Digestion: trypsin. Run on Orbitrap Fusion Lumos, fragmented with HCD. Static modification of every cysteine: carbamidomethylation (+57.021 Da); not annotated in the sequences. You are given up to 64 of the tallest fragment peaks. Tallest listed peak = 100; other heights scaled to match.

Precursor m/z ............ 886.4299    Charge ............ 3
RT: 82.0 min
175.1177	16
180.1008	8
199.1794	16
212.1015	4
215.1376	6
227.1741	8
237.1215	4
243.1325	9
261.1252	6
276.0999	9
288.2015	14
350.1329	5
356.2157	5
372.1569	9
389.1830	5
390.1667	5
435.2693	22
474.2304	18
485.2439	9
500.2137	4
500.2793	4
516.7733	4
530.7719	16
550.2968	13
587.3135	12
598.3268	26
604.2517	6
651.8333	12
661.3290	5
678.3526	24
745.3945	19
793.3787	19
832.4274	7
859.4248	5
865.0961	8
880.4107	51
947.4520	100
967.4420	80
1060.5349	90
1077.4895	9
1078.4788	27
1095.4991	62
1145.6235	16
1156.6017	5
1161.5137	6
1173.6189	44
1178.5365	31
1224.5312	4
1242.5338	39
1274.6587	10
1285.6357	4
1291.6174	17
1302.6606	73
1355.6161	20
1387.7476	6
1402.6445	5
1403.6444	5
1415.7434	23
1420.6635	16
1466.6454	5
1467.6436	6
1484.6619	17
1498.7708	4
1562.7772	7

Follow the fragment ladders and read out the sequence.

With a charge of 3+, the precursor at m/z 886.4299 amounts to 2656.268 Da as a neutral molecule.

y series, C-terminal residue first, counted from water plus a proton (19.018):
y1 175.1177: +156.0999 = R
y2 288.2015: +113.0838 = L/I
y3 435.2693: +147.0678 = F
y4 550.2968: +115.0275 = D
y5 678.3526: +128.0558 = Q
y6 793.3787: +115.0261 = D
y7 880.4107: +87.0320 = S
y8 967.4420: +87.0313 = S
y9 1095.4991: +128.0571 = Q
y10 1242.5338: +147.0347 = M(+15.99)
y11 1355.6161: +113.0823 = L/I
y12 1484.6619: +129.0458 = E
Whole peptide (MH+) minus the last y ion: 1172.61 = a gap (residues unknown)

b ions, from the N-terminus, starting at a proton (1.007):
b(n) 485.2439: +484.2366 = a gap (residues unknown)
b(n) 598.3268: +113.0829 = L/I
b(n) 745.3945: +147.0677 = F
b(n) 832.4274: +87.0329 = S
b(n) 947.4520: +115.0246 = D
b(n) 1060.5349: +113.0829 = L/I
b(n) 1173.6189: +113.0840 = L/I
b(n) 1302.6606: +129.0417 = E
b(n) 1415.7434: +113.0828 = L/I
b(n) 1562.7772: +147.0338 = M(+15.99)

Result: [gap 484.2366]LFSDLLELM(ox)QSSDQDFLR, incomplete where a mass is shown. Mass does not tell L from I, so L stands for either.

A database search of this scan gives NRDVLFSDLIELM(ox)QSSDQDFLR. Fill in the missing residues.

NRDV accounts for the 484.2366 gap (calc. 484.239).
Its calculated mass is 2656.280 Da, and the precursor gives 2656.268.

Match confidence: very high, 99%
Explained peaks:
- b(8)+, 947.4520
- b(9)+, 1060.5349
- y(8)+, 967.4420
- b(11)+, 1302.6606
- y(9)+, 1095.4991
- y(7)+, 880.4107
- b(10)+, 1173.6189
- y(10)+, 1242.5338
- y(10)-CH4SO+, 1178.5365
- y(9)-NH3+, 1078.4788
- b(5)+, 598.3268
- y(5)+, 678.3526
- b(12)+, 1415.7434
- y(3)+, 435.2693
- y(11)+, 1355.6161
- b(6)+, 745.3945
- y(6)+, 793.3787
- b(8)++, 474.2304
- y(12)+, 1484.6619
- y(11)-CH4SO+, 1291.6174
- internal LI-CO, 199.1794
- b(9)++, 530.7719
- y(1)+, 175.1177
- y(12)-CH4SO+, 1420.6635
- a(10)+, 1145.6235
- y(2)+, 288.2015
- y(4)+, 550.2968
- b(11)++, 651.8333
- b(10)++, 587.3135
- a(11)+, 1274.6587
- internal IE, 243.1325
- internal M(ox)Q, 276.0999
- internal ELM(ox)-H2O, 372.1569
- b(4)+, 485.2439
- y(9)-H2O+, 1077.4895
- prec-CH4SO+++, 865.0961
- internal LI, 227.1741
- b(7)+, 832.4274
- b(13)+, 1562.7772
- internal IE-CO, 215.1376
- y(12)-NH3+, 1467.6436
- internal LM(ox), 261.1252
- a(12)+, 1387.7476
- b(10)-NH3+, 1156.6017
- internal FSD, 350.1329
- y(5)-NH3+, 661.3290
- y(12)-H2O+, 1466.6454
- internal LIE, 356.2157
- internal ELM(ox), 390.1667
- internal LM(ox)Q, 389.1830
- b(13)-CH4SO+, 1498.7708
- b(11)-NH3+, 1285.6357
- y(10)-H2O+, 1224.5312